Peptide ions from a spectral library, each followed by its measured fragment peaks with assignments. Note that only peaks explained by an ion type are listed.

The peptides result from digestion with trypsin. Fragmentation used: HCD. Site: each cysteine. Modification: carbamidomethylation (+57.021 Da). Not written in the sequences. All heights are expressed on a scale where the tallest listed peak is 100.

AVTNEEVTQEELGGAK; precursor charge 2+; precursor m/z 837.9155
129.103 ... 16 (y1-H2O)
130.086 ... 13 (y1-NH3)
143.118 ... 40 (a2)
147.113 ... 25 (y1)
171.113 ... 39 (b2)
254.148 ... 9 (b3-H2O)
258.146 ... 14 (y3-NH3)
272.162 ... 8 (b3)
332.194 ... 32 (y4)
345.140 ... 16 (internal-TNE)
373.136 ... 8 (internal-NEE)
445.277 ... 21 (y5)
474.184 ... 16 (internal-TNEE)
515.246 ... 16 (b5)
574.322 ... 16 (y6)
703.362 ... 28 (y7)
814.395 ... 11 (y8-NH3)
829.406 ... 11 (prec-NH3^2)
831.418 ... 21 (y8)
932.468 ... 100 (y9)
1031.539 ... 44 (y10)
1160.584 ... 41 (y11)
1289.629 ... 20 (y12)
1403.660 ... 15 (y13)
1504.711 ... 14 (y14)
Match confidence: near certain, 99%

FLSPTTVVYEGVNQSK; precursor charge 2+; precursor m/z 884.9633
129.102 ... 14 (y1-H2O)
136.076 ... 31 (imm Y)
147.113 ... 12 (y1)
157.098 ... 12 (internal-GV)
171.113 ... 18 (internal-PT-CO)
181.097 ... 13 (internal-PT-H2O)
185.092 ... 18 (internal-SP)
199.108 ... 16 (internal-PT)
201.124 ... 16 (internal-LS)
216.099 ... 12 (internal-QS)
233.165 ... 77 (a2)
234.145 ... 16 (y2)
243.109 ... 11 (internal-NQ)
261.160 ... 53 (b2)
268.130 ... 13 (internal-SPT-H2O)
282.145 ... 32 (internal-PTT-H2O)
286.141 ... 10 (internal-SPT)
300.156 ... 16 (internal-PTT)
345.178 ... 13 (y3-NH3)
348.193 ... 18 (b3)
362.204 ... 14 (y3)
399.225 ... 30 (internal-LSPT)
476.247 ... 40 (y4)
498.291 ... 14 (internal-PTTVV)
632.338 ... 56 (y6)
761.380 ... 43 (y7)
907.424 ... 12 (y8-NH3)
924.443 ... 100 (y8)
1023.510 ... 97 (y9)
1122.577 ... 34 (y10)
1324.673 ... 20 (y12)
1421.727 ... 38 (y13)
1508.763 ... 26 (y14)
Match confidence: near certain, 99%